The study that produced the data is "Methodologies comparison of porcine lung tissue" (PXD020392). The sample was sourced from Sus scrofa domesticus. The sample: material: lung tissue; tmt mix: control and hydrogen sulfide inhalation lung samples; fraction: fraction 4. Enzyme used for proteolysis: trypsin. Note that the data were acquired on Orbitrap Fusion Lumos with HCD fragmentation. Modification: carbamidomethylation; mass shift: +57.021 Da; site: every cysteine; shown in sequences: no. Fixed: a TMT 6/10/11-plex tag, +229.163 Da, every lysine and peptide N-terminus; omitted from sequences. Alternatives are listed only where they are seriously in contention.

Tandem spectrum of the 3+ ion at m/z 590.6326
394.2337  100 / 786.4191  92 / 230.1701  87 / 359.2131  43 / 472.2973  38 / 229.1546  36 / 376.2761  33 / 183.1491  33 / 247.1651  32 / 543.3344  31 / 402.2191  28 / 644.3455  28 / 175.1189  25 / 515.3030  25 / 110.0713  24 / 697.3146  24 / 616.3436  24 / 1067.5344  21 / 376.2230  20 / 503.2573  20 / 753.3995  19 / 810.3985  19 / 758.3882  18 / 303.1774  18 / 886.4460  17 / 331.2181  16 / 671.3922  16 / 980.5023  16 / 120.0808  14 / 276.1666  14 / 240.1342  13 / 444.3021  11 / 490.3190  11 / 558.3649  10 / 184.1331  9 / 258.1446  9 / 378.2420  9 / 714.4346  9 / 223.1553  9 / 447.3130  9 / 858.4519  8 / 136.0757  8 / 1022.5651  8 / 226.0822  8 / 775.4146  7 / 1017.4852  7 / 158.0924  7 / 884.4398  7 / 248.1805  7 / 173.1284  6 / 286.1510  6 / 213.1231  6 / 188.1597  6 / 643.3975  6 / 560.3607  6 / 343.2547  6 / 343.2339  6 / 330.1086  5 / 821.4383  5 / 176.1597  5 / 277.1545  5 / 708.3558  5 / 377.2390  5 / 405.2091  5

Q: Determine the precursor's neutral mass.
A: 1768.876 Da, where the mass equals 3 times (m/z − 1.00728).

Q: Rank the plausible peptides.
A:
1) GDLENQMHIAEQR	high

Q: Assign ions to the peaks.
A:
110.0713 → imm. H
158.0924 → y1-NH3
175.1189 → y1
230.1701 → tag ion
286.1510 → y2-NH3
303.1774 → y2
402.2191 → b2
503.2573 → y4
515.3030 → b3
616.3436 → y5
644.3455 → b4
753.3995 → y6
758.3882 → b5
858.4519 → a6
884.4398 → y7
886.4460 → b6
1017.4852 → b7